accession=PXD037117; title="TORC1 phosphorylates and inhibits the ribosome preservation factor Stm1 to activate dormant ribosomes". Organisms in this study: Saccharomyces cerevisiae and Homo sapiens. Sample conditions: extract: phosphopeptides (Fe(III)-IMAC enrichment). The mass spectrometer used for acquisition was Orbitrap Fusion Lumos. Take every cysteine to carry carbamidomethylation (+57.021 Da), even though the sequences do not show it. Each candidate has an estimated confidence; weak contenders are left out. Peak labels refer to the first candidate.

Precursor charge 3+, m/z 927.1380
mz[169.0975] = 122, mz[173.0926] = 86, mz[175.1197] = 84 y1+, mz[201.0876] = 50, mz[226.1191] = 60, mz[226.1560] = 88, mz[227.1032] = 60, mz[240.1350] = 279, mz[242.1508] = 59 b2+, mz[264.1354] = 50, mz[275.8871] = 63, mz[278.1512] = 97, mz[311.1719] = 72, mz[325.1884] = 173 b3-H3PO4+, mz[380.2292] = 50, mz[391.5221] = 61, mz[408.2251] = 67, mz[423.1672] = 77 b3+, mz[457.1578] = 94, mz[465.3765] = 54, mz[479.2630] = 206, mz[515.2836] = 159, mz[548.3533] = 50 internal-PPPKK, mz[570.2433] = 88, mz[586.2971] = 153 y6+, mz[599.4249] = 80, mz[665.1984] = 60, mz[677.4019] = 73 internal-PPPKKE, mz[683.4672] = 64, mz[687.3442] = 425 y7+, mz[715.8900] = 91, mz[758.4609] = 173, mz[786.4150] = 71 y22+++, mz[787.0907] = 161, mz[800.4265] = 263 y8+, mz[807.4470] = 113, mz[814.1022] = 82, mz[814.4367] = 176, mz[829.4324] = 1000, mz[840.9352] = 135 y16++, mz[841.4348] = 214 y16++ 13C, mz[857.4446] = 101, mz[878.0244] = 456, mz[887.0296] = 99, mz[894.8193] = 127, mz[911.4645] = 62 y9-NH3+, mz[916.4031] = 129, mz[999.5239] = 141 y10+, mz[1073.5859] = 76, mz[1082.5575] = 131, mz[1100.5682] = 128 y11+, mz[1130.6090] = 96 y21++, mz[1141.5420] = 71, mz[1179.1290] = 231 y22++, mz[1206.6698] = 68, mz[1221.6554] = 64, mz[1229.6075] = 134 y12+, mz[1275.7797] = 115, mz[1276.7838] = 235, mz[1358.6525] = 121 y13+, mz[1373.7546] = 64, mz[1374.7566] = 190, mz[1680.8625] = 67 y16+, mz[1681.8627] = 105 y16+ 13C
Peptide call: IQT[Phospho]PPPKKEPPKEETAQLTGPEAGR (confident)
Modified residues: phosphorylation on T3; Formula: C118H196N33O42P; Calculated monoisotopic mass: 2778.3953 Da; Precursor mass error: -1.1 ppm; Share of listed intensity explained: 33%; Cleavages seen: 12 of 24; Order not shown by the fragments: I1-Q2, P5-E9, P10-K12, A16-Q17, G20-G24